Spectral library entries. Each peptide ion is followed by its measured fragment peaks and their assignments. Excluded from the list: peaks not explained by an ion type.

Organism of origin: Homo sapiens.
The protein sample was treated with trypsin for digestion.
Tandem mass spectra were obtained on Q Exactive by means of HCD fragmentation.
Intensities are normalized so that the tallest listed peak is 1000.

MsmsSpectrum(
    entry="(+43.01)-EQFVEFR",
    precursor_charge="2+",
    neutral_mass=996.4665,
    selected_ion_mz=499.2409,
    peaks={120.08: (526, "Imm-F"), 145.06: (408, "a1"), 158.09: (80, "y1-NH3"), 173.06: (563, "b1"), 175.12: (408, "y1"), 201.12: (212, "VE-CO internal"), 229.12: (61, "VE internal"), 283.10: (49, "b2-H2O"), 284.09: (82, "b2-NH3"), 301.11: (352, "b2"), 305.16: (143, "y2-NH3"), 322.19: (946, "y2"), 404.21: (333, "y6-H2O^2+"), 448.18: (147, "b3"), 451.23: (793, "y3"), 550.30: (1000, "y4"), 697.37: (988, "y5"), 808.39: (264, "y6-NH3"), 825.42: (359, "y6")}
)
Certainty: 0.90